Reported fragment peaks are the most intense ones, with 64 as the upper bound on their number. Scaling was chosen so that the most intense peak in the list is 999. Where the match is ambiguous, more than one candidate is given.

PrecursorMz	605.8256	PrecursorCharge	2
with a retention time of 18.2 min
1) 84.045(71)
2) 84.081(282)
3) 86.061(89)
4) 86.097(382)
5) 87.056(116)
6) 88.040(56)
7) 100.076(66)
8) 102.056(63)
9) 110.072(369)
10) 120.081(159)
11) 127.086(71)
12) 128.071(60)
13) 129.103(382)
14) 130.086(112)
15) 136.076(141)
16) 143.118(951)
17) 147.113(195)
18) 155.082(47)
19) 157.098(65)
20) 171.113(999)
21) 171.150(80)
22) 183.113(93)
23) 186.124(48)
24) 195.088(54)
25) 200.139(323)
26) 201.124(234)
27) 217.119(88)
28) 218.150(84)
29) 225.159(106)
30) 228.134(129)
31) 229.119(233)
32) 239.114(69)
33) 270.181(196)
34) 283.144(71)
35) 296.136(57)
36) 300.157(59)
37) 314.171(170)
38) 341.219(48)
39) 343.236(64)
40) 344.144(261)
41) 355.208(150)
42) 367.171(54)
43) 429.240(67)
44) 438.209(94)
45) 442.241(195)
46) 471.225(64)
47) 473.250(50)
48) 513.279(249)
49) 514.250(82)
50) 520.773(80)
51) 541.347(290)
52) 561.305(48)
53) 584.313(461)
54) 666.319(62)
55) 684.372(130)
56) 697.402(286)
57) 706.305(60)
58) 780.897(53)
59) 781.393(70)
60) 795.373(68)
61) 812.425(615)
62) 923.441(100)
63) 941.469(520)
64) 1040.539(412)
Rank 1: AVVEDIAASHAK
Probability correct: 99%
Mods: none
Molecular formula: C52H87N15O18
Precursor error: +1.1 ppm
Intensity explained: 74%
Bond coverage: 10 of 11
Protein: Protein translocase subunit SecA (secA, B0MH00)
Position in protein: 437-448
Species: Anaerostipes caccae
What each peak is:
y1: 147.113
y2: 218.150
y3: 355.208
y4: 442.241
y5: 513.279
y6: 584.313
y7: 697.402
y8: 812.425
y9: 941.469
y10: 1040.539
y10^2: 520.773
b2: 171.113
b3: 270.181
b5: 514.250
y1-H2O: 129.103
y1-NH3: 130.086
y2-H2O: 200.139
y2-NH3: 201.124
y11-H2O^2: 561.305
a2: 143.118
internal VE: 229.119
internal ASH: 296.136
internal DIA: 300.157
internal VED: 344.144
internal AASH: 367.171
imm. E-H2O: 84.045
imm. K-NH3: 84.081
imm. L/I: 86.097
imm. D: 88.040
imm. E: 102.056
imm. H: 110.072

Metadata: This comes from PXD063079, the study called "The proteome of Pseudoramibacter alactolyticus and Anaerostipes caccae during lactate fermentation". Species listed for the study: Anaerostipes caccae and Pseudoramibacter alactolyticus. Conditions of this sample: material: cells; time: mid-exponential phase. The proteins were cleaved with trypsin. The measurements used Q Exactive as the mass spectrometer and HCD for fragmentation.